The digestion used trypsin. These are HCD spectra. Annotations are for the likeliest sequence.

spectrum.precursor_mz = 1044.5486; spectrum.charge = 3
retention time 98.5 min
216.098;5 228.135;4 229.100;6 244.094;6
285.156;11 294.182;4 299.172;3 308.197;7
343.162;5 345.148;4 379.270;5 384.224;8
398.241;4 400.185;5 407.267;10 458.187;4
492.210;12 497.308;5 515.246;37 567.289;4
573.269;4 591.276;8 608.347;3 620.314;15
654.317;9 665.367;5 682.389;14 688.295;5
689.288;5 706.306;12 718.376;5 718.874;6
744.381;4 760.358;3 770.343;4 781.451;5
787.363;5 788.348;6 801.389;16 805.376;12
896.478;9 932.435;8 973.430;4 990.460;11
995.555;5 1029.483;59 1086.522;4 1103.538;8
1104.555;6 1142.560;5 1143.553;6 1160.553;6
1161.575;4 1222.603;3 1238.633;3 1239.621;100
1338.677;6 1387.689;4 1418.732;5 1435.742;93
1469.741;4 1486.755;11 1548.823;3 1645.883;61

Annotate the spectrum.
- y5, 567.289
- y6 +S, 654.317
- y7 +F, 801.389
- y8 +M, 932.435
- y9 +P, 1029.483
- y9^2+, 515.246
- y10 +L, 1142.560
- y11 +P, 1239.621
- y11^2+, 620.314
- y13 +PV, 1435.742
- y13^2+, 718.376
- y14 +I, 1548.823
- y15 +P, 1645.883
- b4, 492.210
- b5 +V, 591.276
- b6 +D, 706.306
- b7 +V, 805.376
- b9 +GQ, 990.460
- b10 +I, 1103.538
- b11 +G, 1160.553
- b13 +IN, 1387.689
- b14 +V, 1486.755
- y11-17, 1222.603
- b5-18, 573.269
- b6-18, 688.295
- b7-18, 787.363
- b7-17, 788.348
- b9-17, 973.430
- b10-17, 1086.522
- b14-17, 1469.741
- internal TN, 216.098
- internal IN, 228.135
- internal PM, 229.100
- internal NE, 244.094
- internal VGQ, 285.156
- internal PVP, 294.182
- internal GQI, 299.172
- internal PIP, 308.197
- internal NEV, 343.162
- internal GINV, 384.224
- internal VGQI, 398.241
- internal DVGQ, 400.185
- internal VPIP, 407.267
- internal NEVD, 458.187
- y13^2+ isotope, 718.874

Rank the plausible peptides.
FTNEVDVGQIGINVPIPVPLPMFSFTGSR
Reliability: secure

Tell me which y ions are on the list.
y5, y6, y7, y8, y9, y10, y11, y13, y14 and y15.

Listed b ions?
b4, b5, b6, b7, b9, b10, b11, b13 and b14.